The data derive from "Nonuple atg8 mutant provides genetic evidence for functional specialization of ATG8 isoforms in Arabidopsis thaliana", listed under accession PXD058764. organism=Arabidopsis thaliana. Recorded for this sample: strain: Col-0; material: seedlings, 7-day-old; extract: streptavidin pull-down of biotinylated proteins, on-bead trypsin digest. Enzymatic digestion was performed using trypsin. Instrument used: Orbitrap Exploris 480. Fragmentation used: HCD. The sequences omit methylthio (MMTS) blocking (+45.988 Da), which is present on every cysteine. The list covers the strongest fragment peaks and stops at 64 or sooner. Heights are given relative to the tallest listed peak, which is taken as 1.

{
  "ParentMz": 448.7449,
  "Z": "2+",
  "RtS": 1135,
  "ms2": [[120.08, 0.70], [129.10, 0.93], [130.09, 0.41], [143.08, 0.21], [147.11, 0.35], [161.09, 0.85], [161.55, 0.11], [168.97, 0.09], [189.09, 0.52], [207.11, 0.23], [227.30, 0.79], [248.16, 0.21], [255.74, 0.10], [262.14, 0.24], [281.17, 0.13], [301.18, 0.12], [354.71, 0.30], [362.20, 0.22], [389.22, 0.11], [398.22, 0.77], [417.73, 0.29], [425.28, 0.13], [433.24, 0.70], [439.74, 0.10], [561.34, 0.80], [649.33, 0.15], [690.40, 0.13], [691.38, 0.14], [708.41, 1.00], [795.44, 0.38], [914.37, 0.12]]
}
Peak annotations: 120.08 = Imm-F, 129.10 = y1-H2O+, 130.09 = y1-NH3+, 147.11 = y1+, 161.09 = a2+, 189.09 = b2+, 248.16 = y2+, 281.17 = y5++, 354.71 = y6++, 362.20 = y3+, 389.22 = y7-H2O++, 398.22 = y7++, 433.24 = y4+, 439.74 = precursor-H2O++, 561.34 = y5+, 649.33 = b6+, 690.40 = y6-H2O+, 691.38 = y6-NH3+, 708.41 = y6+, 795.44 = y7+
Best match: TSFKANTK
Confidence in the match: high
Theoretical neutral mass: 895.4763 Da
Error: -1.2 ppm
Matched intensity: 79%
Bond coverage: 7 of 7
Precursor neutral mass: 895.475 Da